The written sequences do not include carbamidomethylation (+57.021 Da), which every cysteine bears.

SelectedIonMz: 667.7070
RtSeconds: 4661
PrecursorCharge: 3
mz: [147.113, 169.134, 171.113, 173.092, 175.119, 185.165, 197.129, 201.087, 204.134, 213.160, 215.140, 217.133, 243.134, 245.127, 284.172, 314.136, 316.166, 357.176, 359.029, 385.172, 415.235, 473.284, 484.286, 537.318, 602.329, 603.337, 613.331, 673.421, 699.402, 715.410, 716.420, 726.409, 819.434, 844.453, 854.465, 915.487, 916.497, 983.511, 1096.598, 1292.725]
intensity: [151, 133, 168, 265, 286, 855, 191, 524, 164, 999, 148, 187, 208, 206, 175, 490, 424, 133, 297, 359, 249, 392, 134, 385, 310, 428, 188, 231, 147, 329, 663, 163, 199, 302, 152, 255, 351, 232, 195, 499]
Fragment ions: {"147.113": "y1 +K", "204.134": "y2 +G", "201.087": "b2 +EA", "699.402": "y6-NH3", "173.092": "a2"}
Peptide: EAVPFAVVGSNTIIEVK(+43.01)GK - outside chance or EAVPFAVVGSNTIIEVKGK(+43.01) - outside chance
Positional isomers that this scan does not fully resolve.
Precursor neutral mass: 2000.099 Da

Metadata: The sample was taken from Dreissena polymorpha. The enzyme used for digestion was trypsin. What were the spectra measured on? Q Exactive HF.